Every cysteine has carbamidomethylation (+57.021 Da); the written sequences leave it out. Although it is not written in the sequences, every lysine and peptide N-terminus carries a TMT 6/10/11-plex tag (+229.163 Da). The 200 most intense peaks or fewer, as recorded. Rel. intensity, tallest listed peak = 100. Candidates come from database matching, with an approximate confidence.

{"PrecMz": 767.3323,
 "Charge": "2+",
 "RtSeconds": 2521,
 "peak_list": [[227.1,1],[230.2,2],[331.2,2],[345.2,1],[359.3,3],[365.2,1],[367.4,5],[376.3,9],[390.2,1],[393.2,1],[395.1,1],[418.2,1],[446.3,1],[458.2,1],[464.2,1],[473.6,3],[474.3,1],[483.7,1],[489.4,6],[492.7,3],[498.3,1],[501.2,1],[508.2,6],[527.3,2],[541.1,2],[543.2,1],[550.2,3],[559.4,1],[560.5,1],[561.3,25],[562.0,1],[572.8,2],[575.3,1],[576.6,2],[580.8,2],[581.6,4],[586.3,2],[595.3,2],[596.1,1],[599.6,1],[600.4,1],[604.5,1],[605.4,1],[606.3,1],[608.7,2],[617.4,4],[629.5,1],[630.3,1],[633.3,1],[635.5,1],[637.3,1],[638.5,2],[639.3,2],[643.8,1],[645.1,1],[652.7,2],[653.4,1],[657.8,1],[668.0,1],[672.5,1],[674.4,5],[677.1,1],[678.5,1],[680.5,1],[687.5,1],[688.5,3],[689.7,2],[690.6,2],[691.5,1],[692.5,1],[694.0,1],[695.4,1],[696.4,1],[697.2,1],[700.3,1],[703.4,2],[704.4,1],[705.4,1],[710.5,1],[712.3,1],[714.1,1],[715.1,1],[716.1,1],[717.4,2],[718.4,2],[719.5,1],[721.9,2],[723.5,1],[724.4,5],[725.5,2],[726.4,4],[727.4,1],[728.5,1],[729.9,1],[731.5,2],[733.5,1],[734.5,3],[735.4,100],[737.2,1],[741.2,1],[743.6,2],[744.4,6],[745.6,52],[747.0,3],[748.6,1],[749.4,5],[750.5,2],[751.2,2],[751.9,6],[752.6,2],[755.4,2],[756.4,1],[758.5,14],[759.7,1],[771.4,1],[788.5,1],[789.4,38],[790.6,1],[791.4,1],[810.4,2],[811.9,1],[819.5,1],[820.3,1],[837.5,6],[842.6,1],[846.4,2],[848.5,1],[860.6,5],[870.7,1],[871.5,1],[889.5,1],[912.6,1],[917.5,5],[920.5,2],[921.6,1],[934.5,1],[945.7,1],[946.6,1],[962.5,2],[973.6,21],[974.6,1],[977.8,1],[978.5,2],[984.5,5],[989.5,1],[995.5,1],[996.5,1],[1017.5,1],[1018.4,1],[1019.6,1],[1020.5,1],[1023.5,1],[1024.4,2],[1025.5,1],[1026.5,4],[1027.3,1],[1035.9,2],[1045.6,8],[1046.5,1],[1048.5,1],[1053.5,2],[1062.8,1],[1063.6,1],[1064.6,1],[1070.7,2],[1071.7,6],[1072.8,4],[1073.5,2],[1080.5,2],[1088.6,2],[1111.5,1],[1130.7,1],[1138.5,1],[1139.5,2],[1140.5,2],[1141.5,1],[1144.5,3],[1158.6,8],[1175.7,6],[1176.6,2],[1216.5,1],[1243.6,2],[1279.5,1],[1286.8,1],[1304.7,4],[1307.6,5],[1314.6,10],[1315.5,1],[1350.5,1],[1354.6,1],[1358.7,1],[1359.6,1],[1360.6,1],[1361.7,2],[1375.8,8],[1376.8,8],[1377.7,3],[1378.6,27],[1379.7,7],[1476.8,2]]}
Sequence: YDSELM[+15.9949]CYAH (prob. 90%)
Intensity explained: 13%; Bond coverage: 7 of 9; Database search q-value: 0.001; Taxon: Homo sapiens; Neutral mass: 1532.650 Da; Residues whose order the peaks leave open: Y1-D2, S3-E4
Fragment assignments: b2 at 508.2, y4 at 550.2, b4 at 724.4, b4 iso1 at 725.5, parent-H2O²⁺ at 758.5, b5 at 837.5, b6 at 984.5, y8 at 1026.5, y8 iso1 at 1027.3, b7 at 1144.5, b8 at 1307.6, b9 at 1378.6, b9 iso1 at 1379.7

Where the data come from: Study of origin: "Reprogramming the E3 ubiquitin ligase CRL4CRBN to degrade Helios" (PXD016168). The biological source of the sample is Homo sapiens. Sample conditions: run type: fraction series; strain: Jurkat; material: cells; health: T-cell acute lymphoblastic leukemia cell line; time: 4 hours; tmt channels: vehicle (DMSO) x3, ALV1 1 µM, ALV2 1 µM; fraction: 3. The digesting enzyme was trypsin. Acquisition details: instrument Orbitrap Fusion Lumos, fragmentation CID. Fragment m/z values are accurate only to about 0.5.